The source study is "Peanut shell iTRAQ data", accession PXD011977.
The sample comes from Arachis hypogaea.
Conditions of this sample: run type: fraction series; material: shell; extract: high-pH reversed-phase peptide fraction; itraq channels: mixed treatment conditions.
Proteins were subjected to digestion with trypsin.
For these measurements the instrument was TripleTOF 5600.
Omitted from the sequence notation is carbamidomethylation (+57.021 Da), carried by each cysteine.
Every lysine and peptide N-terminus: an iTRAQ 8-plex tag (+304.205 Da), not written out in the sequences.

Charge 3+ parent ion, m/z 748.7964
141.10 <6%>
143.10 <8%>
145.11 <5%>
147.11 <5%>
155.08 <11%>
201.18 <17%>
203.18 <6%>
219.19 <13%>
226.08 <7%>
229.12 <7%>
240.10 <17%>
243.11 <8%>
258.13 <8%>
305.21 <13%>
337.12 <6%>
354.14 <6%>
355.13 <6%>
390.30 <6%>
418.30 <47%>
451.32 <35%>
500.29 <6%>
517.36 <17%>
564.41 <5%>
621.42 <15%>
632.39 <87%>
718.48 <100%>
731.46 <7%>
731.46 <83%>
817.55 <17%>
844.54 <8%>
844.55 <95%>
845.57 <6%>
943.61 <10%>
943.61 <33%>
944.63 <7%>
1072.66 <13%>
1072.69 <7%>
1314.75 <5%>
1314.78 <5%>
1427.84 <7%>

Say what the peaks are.
155.08 → internal PG
229.12 → internal VE
243.11 → internal QN
305.21 → cleaved tag
390.30 → a(1)
418.30 → b(1)
451.32 → y(1)
517.36 → b(2)
564.41 → y(2)
621.42 → y(3)
632.39 → b(3)
718.48 → y(4)
731.46 → b(4)
817.55 → y(5)
844.55 → b(5)
943.61 → b(6)
1072.66 → b(7)
1314.75 → b(9)
1427.84 → b(10)

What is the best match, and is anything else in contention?
IVDVLVEQNIVPGIK
How sure: high, 99%

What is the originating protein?
Fructose-bisphosphate aldolase (Ahy_A03g016351, A0A445E302), residues 134 to 148; it is shared, with other genes numbering 2.

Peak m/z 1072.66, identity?
The peak at m/z 1072.66 belongs to b(7), i.e. the first 7 residues (IVDVLVE), charge 1+.